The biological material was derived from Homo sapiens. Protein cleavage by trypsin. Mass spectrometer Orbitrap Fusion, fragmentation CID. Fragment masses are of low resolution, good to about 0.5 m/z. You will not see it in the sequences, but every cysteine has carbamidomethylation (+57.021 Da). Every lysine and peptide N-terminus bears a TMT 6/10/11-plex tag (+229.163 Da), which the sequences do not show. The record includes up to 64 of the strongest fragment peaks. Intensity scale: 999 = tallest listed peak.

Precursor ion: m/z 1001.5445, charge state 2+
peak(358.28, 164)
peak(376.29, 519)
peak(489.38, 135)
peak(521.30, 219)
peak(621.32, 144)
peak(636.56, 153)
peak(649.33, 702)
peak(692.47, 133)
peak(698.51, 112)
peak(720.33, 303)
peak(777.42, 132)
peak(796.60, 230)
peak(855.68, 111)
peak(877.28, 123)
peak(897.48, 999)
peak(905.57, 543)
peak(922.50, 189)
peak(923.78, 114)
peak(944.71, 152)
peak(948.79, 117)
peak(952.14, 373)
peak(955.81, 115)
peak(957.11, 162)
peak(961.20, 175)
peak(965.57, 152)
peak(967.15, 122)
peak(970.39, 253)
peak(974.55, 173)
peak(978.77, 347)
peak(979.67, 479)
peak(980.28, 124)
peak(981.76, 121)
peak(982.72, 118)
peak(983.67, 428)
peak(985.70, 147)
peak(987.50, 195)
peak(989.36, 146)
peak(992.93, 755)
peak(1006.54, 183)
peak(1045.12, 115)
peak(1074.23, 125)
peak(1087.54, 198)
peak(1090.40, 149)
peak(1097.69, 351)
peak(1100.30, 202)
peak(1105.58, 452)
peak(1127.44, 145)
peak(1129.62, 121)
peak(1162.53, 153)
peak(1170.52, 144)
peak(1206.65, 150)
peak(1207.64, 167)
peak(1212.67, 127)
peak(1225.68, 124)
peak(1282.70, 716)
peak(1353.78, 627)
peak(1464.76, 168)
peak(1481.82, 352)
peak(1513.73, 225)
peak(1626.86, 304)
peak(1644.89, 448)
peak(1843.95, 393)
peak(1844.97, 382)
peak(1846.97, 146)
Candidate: QYQAGQTVTCFLK (confident, 99%)
From protein: Protein RRP5 homolog (PDCD11, Q14690); Organism: Homo sapiens; Precursor neutral mass: 2001.074 Da
Fragment annotation:
376.29 → y1
489.38 → y2
636.56 → y3
796.60 → y4
897.48 → y5
1097.69 → y7
1225.68 → y8
1282.70 → y9
1353.78 → y10
1481.82 → y11
1644.89 → y12
358.28 → b1
521.30 → b2
649.33 → b3
720.33 → b4
777.42 → b5
905.57 → b6
1006.54 → b7
1105.58 → b8
1206.65 → b9
1513.73 → b11
1626.86 → b12
1207.64 → y8-H2O
1464.76 → y11-NH3
1087.54 → b8-H2O
621.32 → a3
692.47 → a4
992.93 → p-H2O(2+)